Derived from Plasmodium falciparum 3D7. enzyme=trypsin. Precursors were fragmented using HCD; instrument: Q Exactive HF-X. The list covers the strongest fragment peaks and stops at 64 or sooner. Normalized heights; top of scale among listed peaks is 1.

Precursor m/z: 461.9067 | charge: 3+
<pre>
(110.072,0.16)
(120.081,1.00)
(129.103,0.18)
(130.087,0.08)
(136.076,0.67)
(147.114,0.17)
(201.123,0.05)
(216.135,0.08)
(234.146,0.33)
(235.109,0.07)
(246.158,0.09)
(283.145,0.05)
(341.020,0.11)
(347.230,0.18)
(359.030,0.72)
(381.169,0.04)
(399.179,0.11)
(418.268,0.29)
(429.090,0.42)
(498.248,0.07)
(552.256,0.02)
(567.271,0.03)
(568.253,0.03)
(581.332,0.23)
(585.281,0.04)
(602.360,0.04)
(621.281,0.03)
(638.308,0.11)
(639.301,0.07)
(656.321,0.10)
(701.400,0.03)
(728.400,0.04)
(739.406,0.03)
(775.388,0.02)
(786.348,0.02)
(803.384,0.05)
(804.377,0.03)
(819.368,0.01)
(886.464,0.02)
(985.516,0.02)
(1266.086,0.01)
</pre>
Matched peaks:
* 110.072 = immonium H
* 120.081 = immonium F
* 129.103 = y1-18
* 130.087 = y1-17
* 136.076 = immonium Y
* 147.114 = y1
* 201.123 = y4-17^2
* 216.135 = y2-18
* 234.146 = y2
* 235.109 = YA internal
* 347.230 = y3
* 381.169 = b3-18
* 399.179 = b3
* 418.268 = y4
* 498.248 = b4
* 567.271 = b5-18
* 568.253 = b5-17
* 581.332 = y5
* 585.281 = b5
* 638.308 = b6-18
* 656.321 = b6
* 728.400 = y6
* 775.388 = a7
* 803.384 = b7
* 886.464 = y8
Top hit: NFHVSAFYALSK
Confidence: very strong, 99%
Other contenders: none
Modified residues: none
Explained intensity: 71%
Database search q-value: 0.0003
Taxon: Plasmodium falciparum
Observed mass: 1382.698 Da